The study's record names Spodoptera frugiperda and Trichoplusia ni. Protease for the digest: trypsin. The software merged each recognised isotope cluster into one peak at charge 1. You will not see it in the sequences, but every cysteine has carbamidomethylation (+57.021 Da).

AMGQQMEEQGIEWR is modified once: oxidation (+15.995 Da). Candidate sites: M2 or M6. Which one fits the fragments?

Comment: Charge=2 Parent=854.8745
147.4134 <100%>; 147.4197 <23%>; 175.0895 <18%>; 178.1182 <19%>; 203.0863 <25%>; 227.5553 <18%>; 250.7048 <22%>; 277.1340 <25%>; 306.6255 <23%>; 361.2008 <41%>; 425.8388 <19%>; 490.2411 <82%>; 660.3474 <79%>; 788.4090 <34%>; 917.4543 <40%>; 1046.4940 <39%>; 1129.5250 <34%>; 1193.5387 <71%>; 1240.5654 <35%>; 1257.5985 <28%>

The assignment to M6 agrees with b2 at 203.0863 and y9 at 1193.5387, while the assignment to M2 does not. It is on M6, making the peptide AMGQQM(ox)EEQGIEWR.

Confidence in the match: near certain
Peaks accounted for: 175.0895 a2 | 203.0863 b2 | 361.2008 y2 | 490.2411 y3 | 660.3474 y5 | 788.4090 y6 | 917.4543 y7 | 1046.4940 y8 | 1193.5387 y9 | 1257.5985 y10-CH4SO